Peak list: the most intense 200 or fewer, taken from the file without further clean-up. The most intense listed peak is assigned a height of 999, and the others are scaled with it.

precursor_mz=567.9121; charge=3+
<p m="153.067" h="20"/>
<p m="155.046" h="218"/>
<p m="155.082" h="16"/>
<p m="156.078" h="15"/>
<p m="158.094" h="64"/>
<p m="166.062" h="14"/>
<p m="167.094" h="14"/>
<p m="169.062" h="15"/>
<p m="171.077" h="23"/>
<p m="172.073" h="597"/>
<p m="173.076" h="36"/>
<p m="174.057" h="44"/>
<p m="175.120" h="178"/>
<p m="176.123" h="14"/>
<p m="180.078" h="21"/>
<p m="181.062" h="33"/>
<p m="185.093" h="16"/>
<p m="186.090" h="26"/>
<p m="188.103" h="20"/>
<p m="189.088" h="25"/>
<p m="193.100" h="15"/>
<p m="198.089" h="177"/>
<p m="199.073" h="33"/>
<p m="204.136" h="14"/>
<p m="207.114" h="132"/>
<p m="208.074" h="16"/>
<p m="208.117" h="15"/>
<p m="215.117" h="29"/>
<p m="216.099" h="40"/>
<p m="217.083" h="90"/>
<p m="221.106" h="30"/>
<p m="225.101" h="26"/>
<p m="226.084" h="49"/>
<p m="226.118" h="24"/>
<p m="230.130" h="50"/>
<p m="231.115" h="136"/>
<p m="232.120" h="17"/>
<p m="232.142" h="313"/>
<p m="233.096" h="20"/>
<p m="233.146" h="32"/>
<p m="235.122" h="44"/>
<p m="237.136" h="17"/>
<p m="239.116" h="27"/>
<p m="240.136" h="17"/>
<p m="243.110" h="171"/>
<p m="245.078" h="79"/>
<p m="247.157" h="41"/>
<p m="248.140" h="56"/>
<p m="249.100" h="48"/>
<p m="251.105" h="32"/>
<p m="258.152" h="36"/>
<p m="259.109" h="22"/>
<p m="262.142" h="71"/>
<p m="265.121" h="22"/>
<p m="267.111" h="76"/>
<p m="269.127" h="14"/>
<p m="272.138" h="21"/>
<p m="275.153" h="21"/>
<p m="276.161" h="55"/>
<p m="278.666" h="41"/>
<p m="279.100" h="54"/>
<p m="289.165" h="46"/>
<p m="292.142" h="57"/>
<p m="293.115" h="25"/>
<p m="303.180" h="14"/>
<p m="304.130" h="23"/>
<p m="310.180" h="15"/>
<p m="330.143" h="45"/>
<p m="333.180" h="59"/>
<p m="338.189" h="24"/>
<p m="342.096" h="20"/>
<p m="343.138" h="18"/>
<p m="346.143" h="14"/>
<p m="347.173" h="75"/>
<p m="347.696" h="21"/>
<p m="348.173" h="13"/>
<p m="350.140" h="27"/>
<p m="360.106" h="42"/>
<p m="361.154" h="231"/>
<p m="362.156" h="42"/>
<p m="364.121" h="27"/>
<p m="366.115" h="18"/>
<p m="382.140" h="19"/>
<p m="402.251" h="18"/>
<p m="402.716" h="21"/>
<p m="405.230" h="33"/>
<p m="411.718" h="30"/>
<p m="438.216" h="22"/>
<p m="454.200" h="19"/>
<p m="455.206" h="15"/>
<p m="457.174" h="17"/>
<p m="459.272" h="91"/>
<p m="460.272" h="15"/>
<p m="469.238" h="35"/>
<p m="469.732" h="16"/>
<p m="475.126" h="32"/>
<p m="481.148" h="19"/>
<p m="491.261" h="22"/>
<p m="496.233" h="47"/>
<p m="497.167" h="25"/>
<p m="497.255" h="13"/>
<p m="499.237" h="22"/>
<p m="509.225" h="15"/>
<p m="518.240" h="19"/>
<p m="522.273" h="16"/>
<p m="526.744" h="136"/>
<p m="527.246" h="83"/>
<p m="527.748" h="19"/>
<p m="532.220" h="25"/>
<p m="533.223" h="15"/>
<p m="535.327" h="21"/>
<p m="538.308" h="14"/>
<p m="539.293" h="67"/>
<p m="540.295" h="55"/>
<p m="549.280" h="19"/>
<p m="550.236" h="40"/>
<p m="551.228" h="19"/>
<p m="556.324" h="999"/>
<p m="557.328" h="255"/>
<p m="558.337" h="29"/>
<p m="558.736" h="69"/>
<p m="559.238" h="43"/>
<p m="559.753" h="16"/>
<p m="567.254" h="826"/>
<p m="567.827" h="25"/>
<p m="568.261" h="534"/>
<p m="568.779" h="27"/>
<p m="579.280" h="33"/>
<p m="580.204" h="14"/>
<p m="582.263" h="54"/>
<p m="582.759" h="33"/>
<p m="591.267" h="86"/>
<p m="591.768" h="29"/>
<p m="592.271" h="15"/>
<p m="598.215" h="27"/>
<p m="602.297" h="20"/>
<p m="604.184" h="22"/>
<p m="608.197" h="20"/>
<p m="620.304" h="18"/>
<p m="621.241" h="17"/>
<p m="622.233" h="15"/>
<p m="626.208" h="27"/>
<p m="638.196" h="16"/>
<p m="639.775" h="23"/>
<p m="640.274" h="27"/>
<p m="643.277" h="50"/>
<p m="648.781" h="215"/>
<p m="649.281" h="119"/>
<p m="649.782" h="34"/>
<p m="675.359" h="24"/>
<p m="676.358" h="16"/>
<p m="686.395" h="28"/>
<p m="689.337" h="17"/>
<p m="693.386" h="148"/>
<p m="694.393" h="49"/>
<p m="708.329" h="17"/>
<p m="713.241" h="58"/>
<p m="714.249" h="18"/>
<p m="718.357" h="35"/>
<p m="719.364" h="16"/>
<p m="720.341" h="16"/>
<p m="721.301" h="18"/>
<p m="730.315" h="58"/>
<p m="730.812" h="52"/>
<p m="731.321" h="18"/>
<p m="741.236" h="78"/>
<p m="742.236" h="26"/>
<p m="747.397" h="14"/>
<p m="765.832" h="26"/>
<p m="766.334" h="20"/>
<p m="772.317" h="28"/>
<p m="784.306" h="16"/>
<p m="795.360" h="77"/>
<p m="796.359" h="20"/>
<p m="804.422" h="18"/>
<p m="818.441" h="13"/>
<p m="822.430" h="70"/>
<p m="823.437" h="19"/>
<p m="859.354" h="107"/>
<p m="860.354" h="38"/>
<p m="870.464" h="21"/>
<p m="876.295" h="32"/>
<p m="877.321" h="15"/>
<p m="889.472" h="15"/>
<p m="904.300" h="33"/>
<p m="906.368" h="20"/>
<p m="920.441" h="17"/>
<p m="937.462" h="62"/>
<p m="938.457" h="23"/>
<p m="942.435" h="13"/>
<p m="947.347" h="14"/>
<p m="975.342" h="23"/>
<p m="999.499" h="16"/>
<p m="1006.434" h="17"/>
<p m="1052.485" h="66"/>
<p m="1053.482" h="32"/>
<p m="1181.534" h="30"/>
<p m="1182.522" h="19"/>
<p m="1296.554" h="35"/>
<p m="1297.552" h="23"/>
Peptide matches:
- GNAYDEDDEHPGLNR | 99%
Modifications: none; Chemical formula: C69H100N22O29; Monoisotopic mass: 1700.7027 Da; Share of listed intensity explained: 48%; Bonds covered: 13 of 14; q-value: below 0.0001; Protein match: DnaJ homolog subfamily A member 1 (692990, Q2F5I7); Taxon: Bombyx mori; Precursor neutral mass: 1700.714 Da
Explained peaks: 155.046 = b2-NH3, 155.082 = int(PG), 158.094 = y1-NH3, 172.073 = b2, 173.076 = b2 13C, 175.120 = y1, 176.123 = y1 13C, 186.090 = int(NA), 215.117 = a3, 217.083 = int(DE-CO), 225.101 = b3-H2O, 226.084 = b3-NH3, 235.122 = int(HP), 239.116 = int(EH-CO), 243.110 = b3, 245.078 = int(DE), 249.100 = int(EH-H2O), 251.105 = int(YD-CO), 267.111 = int(EH), 272.138 = y2-NH3, 278.666 = y5 2+, 279.100 = int(YD), 289.165 = y2, 292.142 = int(HPG), 342.096 = int(DED-H2O), 350.140 = int(AYD), 360.106 = int(DED), 382.140 = int(DEH), 402.251 = y3, 402.716 = y7-H2O 2+, 405.230 = int(HPGL), 411.718 = y7 2+, 459.272 = y4, 460.272 = y4 13C, 497.167 = int(DDEH), 526.744 = y9 2+, 527.246 = y9 2+ 13C, 527.748 = y9 2+ 13C2, 539.293 = y5-NH3, 556.324 = y5, 557.328 = y5 13C, 582.263 = y10-H2O 2+, 591.267 = y10 2+, 591.768 = y10 2+ 13C, 592.271 = y10 2+ 13C2, 622.233 = b11 2+, 639.775 = y11-H2O 2+, 640.274 = y11-NH3 2+, 648.781 = y11 2+, 649.281 = y11 2+ 13C, 649.782 = y11 2+ 13C2, 693.386 = y6, 694.393 = y6 13C, 721.301 = y12-H2O 2+, 730.315 = y12 2+, 730.812 = y12 2+ 13C, 765.832 = y13 2+, 766.334 = y13 2+ 13C, 804.422 = y7-H2O, 822.430 = y7, 823.437 = y7 13C, 937.462 = y8, 938.457 = y8 13C, 1052.485 = y9, 1053.482 = y9 13C, 1181.534 = y10, 1296.554 = y11, 1297.552 = y11 13C
Looks chimeric with: QFSEM[Oxidation]YADK, 2+, precursor 567.75. Ions: 262.142 = y2, 333.180 = y3, 643.277 = y5, 859.354 = y7, 1006.434 = y8

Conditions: The material is from Bombyx mori. The sample: material: whole animal; time: egg, freshly laid (white); stage: egg. Proteins were digested with trypsin. Instrument used: Orbitrap Exploris 480. Fragmentation used: HCD.